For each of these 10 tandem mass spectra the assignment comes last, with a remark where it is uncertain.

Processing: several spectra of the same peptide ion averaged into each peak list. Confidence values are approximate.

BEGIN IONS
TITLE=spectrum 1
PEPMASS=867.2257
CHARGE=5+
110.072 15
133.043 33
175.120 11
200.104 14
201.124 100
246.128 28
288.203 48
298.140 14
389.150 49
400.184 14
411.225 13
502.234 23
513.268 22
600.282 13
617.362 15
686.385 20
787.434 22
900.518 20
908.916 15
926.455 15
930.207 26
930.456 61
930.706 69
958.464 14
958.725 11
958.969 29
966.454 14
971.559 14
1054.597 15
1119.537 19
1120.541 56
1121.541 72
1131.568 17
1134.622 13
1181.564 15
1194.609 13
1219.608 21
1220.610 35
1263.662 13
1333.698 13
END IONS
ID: DIC(cam)LIPASAHGTNPASAHMAGMQVVVVAC(cam)DKNGNIDLTDLR (low)
Assignments:
110.072,imm H
133.043,imm C(cam)
175.120,y1
201.124,a2
288.203,y2
389.150,b3
400.184,internal GNID
502.234,b4
617.362,y5
1194.609,y22++

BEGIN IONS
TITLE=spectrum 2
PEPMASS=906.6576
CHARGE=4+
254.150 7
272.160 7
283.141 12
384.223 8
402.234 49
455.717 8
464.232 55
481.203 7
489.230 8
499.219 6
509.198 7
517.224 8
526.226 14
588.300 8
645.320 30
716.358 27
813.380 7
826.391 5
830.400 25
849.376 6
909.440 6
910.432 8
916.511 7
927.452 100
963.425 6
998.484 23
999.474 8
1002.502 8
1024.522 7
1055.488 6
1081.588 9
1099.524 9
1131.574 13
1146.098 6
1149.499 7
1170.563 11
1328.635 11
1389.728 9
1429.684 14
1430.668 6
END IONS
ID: DGAATM(ox)DWM(ox)EQEQERGITITSAATTAFWSGMAK (low)
Assignments:
499.219,b6-CH4SO
826.391,y7
998.484,y9
999.474,y9 13C
1099.524,y10
1170.563,y11
1328.635,y13
1429.684,y14
1430.668,y14 13C

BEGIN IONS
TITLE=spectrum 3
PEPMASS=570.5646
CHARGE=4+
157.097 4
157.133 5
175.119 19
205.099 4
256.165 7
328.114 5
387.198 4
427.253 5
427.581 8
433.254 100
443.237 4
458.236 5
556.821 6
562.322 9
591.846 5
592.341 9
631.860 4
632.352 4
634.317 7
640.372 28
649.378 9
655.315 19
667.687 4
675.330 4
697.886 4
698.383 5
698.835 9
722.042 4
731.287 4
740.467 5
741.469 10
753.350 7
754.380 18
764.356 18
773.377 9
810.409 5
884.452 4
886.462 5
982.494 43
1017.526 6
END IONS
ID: ATNRPDVLDPALLRPGRFDR (fairly high)
Modified residues: none
Explained intensity: 63%
Order not shown by the fragments: A1-R4, P5-D6, L8-D9, P10-D19
Assignments:
175.119,y1
433.254,y11+++
443.237,b4
556.821,y9-NH3++
591.846,y10-H2O++
592.341,y10-NH3++
640.372,y11-H2O++
649.378,y11++
655.315,b6
697.886,y12-H2O++
698.383,y12-NH3++
754.380,b7
886.462,y7-NH3
982.494,b9

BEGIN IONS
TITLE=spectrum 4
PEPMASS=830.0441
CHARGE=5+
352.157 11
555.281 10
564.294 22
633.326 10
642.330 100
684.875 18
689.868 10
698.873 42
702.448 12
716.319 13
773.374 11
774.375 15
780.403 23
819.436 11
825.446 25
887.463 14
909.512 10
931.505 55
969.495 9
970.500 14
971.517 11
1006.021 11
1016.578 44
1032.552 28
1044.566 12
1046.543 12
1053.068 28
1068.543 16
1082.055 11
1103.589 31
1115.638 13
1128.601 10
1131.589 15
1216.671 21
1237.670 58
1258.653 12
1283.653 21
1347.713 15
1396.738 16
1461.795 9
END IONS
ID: C(cam)QQVTRPVASVGLYIPGGSAPLFSTVLMLATPASIAGC(cam)KK (fairly high)
Modified residues: carbamidomethylation on C1 and carbamidomethylation on C38
Explained intensity: 60%
Order not shown by the fragments: C1-R6, P7-V8, A9-G12, P16-L27, P32-K40
Assignments:
555.281,b10-H2O++
633.326,b12-H2O++
642.330,b12++
689.868,b13-H2O++
698.873,b13++
773.374,b6
780.403,b14++
825.446,y25+++
931.505,y9
969.495,b8
1032.552,y10
1044.566,y20-NH3++
1103.589,y11
1216.671,y12
1237.670,y25++
1283.653,b12
1347.713,y13
1396.738,b13

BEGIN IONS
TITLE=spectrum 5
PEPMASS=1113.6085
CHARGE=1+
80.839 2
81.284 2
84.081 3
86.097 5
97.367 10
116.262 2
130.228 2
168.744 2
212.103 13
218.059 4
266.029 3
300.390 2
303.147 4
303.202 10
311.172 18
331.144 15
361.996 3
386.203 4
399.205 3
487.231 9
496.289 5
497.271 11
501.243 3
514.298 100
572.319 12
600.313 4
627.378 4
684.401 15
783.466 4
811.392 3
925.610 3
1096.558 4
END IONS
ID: C(cam)GIVGLPNVGK (high)
Modified residues: carbamidomethylation on C1
Explained intensity: 82%
Order not shown by the fragments: C1-G2, P7-N8, V9-K11
Assignments:
84.081,imm K-NH3
86.097,imm L/I
212.103,internal PN
218.059,b2
303.147,a3
303.202,y3
311.172,internal PNV
331.144,b3
487.231,b5
497.271,y5-NH3
514.298,y5
572.319,a6
600.313,b6
627.378,y6
684.401,y7
783.466,y8
1096.558,precursor-NH3

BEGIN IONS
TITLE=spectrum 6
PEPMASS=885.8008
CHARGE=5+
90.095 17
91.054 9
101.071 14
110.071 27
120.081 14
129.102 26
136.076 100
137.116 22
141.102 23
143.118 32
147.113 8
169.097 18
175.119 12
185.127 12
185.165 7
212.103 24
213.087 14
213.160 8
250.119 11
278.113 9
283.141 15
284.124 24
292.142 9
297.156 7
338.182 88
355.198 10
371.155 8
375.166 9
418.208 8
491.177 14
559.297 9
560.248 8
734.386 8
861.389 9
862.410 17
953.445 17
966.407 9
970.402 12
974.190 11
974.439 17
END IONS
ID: APNYSPADVAQC(cam)EKEMEQAGLRPSLMVDC(cam)SHGNSNKDYR (low)
Assignments:
101.071,imm Q
110.071,imm H
136.076,imm Y
141.102,a2
169.097,b2
175.119,y1
212.103,internal PN
250.119,internal NY-CO
278.113,internal NY
283.141,b3
284.124,internal PAD
338.182,y2
371.155,internal SPAD
375.166,internal PNY
953.445,y8

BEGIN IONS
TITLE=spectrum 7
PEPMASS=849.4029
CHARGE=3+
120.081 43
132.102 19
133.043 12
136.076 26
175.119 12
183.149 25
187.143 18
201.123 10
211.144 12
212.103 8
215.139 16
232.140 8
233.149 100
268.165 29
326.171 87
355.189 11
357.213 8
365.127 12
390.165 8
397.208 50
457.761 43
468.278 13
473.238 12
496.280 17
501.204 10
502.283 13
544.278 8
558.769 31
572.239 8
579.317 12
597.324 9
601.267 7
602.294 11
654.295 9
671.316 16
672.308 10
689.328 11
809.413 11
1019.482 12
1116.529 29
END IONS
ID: ATIANMSPEYGATC(cam)GFFPIDAVTL (low)
Assignments:
120.081,imm F
132.102,y1
133.043,imm C(cam)
136.076,imm Y
215.139,y2-H2O
233.149,y2
268.165,b3-H2O
326.171,internal PID
357.213,b4
365.127,internal C(cam)GF
390.165,internal PEY
397.208,internal PIDA
473.238,internal FPID
496.280,internal PIDAV
597.324,internal PIDAVT
602.294,b6
671.316,b7-H2O
672.308,b7-NH3
689.328,b7

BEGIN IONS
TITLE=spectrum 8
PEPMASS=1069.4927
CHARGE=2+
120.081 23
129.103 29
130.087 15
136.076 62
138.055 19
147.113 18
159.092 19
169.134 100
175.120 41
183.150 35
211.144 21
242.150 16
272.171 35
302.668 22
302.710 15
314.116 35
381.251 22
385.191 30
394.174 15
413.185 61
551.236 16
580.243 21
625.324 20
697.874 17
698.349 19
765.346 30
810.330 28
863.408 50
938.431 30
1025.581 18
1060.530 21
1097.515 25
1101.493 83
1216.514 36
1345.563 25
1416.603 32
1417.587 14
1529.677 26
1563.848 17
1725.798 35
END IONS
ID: C(pyrocam)GLVPVLAEN(deam)YKTEGESC(cam)K (high)
Modified residues: cyclised carbamidomethylation on C1, deamidation on N10 and carbamidomethylation on C18
Explained intensity: 61%
Order not shown by the fragments: C1-L3, P5-V6, T13-E14, G15-E16, S17-C18
Assignments:
129.103,y1-H2O
130.087,y1-NH3
136.076,imm Y
147.113,y1
314.116,b3
381.251,internal PVLA
385.191,a4
394.174,y3
413.185,b4
551.236,y9++
580.243,y5
625.324,internal PVLAEN(deam)
765.346,y13++
810.330,y7
863.408,y15++
938.431,y8
1101.493,y9
1216.514,y10
1345.563,y11
1416.603,y12
1417.587,y12 13C
1529.677,y13
1725.798,y15

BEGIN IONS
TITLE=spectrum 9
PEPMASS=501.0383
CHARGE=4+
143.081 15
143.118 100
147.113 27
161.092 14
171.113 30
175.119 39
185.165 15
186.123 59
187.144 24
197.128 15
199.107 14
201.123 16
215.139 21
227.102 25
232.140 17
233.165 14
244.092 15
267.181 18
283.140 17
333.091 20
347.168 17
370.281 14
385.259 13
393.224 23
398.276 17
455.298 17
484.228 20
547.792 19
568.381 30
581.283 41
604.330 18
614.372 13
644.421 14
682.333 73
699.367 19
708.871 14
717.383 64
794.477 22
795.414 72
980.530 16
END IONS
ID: AVGKVLPELNGKLTGMAFR (high)
Modified residues: none
Explained intensity: 72%
Order not shown by the fragments: A1-V2, G3-V5, P7-E8, G11-K12, G15-M16, A17-F18
Assignments:
143.118,a2
171.113,b2
175.119,y1
186.123,internal GK
187.144,internal LT-CO
197.128,internal LT-H2O
199.107,internal PE-CO
215.139,internal LT
227.102,internal PE
393.224,y3
398.276,internal GKVL
455.298,b5
547.792,y10++
568.381,b6
581.283,y5
604.330,y11++
682.333,y6
708.871,y13-NH3++
717.383,y13++
794.477,b8
795.414,y7
980.530,y9

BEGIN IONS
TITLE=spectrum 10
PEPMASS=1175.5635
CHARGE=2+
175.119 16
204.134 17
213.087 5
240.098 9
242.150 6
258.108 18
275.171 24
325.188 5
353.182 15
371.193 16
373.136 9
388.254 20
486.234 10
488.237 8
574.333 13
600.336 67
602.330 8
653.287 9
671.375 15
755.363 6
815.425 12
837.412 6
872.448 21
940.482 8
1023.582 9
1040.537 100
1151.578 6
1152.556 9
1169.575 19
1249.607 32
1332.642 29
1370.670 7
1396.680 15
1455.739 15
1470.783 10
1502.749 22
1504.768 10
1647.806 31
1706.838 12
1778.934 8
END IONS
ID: ASLN(deam)EQGFGLYEPAGGSAPDIAGK (high)
Modified residues: deamidation on N4
Explained intensity: 62%
Order not shown by the fragments: A1-Q6, G7-F8, G9-L10, P13-A14, G16-S17, P19-D20, G23-K24
Assignments:
204.134,y2
213.087,internal PD
240.098,internal EQ-H2O
242.150,internal IAG
258.108,internal EQ
275.171,y3
373.136,internal N(deam)EQ
388.254,y4
600.336,y6
671.375,y7
815.425,y9
872.448,y10
1040.537,y12
1151.578,y13-H2O
1152.556,y13-NH3
1169.575,y13
1332.642,y14
1502.749,y16
1706.838,y18

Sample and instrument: The sample analysed here came from Escherichia coli. Fragmentation by HCD.